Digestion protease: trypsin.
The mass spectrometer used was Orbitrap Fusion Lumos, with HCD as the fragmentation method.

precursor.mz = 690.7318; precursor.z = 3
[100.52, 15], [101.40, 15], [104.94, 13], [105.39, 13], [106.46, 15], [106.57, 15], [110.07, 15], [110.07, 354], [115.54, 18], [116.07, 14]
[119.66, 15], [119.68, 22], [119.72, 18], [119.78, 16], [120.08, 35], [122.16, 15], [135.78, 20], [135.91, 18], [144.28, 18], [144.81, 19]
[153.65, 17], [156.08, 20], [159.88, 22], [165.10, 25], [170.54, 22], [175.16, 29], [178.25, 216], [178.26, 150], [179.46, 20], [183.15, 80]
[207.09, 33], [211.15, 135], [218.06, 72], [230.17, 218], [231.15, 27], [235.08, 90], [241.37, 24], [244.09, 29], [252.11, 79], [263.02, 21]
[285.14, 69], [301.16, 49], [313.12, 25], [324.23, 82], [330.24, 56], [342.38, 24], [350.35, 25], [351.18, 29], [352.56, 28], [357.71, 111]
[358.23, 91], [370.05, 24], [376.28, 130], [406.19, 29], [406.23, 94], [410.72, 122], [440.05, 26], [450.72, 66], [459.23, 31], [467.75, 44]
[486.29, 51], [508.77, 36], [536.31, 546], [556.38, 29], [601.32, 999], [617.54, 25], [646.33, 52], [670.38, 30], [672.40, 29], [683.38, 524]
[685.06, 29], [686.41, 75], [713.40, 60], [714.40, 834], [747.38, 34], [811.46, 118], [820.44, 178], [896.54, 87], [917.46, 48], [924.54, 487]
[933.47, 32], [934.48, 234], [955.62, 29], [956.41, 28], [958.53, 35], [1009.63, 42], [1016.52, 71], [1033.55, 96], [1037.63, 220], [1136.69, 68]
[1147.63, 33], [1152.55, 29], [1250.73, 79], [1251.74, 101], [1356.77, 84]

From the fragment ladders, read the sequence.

At charge 3+, a precursor m/z of 690.7318 gives a neutral mass of 2069.174 Da.

With water plus a proton (19.018) as the starting point, the y ladder from the C-terminus reads:
y1 376.28: +357.26 = K(+229.16)
y2 536.31: +160.03 = C(+57.02)
y3 683.38: +147.07 = F
y4 820.44: +137.06 = H
y5 934.48: +114.04 = N
y6 1033.55: +99.07 = V
y ion 1356.77: +323.22 = unidentified residues
Going from the last y ion to the whole peptide (MH+): 713.41 = unidentified residues

b-ion ladder, read starting at the N-terminus, from a single proton (1.007):
b1 358.23: +357.22 = Q with the terminal +229.16
b2 486.29: +128.06 = Q
b3 601.32: +115.03 = D
b4 714.40: +113.08 = L/I
b5 811.46: +97.06 = P
b6 924.54: +113.08 = L/I
b7 1037.63: +113.09 = L/I
b8 1136.69: +99.06 = V
b9 1250.73: +114.04 = N

The sequence assigned to this spectrum is (+229.16)-QQDIPLLVNHFC(+57.02)K(+229.16), and its computed mass is 2069.150 Da. The mass differences alone cannot distinguish L from I.

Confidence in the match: high
Explained peaks: Imm-H = 110.07 | Imm-F = 120.08 | internal IP-CO = 183.15 | internal IP = 211.15 | intact tag = 230.17 | internal QD = 244.09 | internal NH = 252.11 | internal HF = 285.14 | internal IPL = 324.23 | a(1) = 330.24 | internal VNH = 351.18 | b(1) = 358.23 | y(1) = 376.28 | y(4) 2+ = 410.72 | y(5)-NH3 2+ = 459.23 | y(5) 2+ = 467.75 | b(2) = 486.29 | y(6)-NH3 2+ = 508.77 | y(2) = 536.31 | b(3) = 601.32 | y(9)-NH3 2+ = 670.38 | y(3) = 683.38 | prec-NH3 3+ = 685.06 | a(4) = 686.41 | b(4) = 714.40 | b(5) = 811.46 | y(4) = 820.44 | a(6) = 896.54 | y(5)-NH3 = 917.46 | b(6) = 924.54 | y(5) = 934.48 | a(7) = 1009.63 | y(6)-NH3 = 1016.52 | y(6) = 1033.55 | b(7) = 1037.63 | b(8) = 1136.69 | b(9) = 1250.73 | b(9) isotope = 1251.74 | y(9) = 1356.77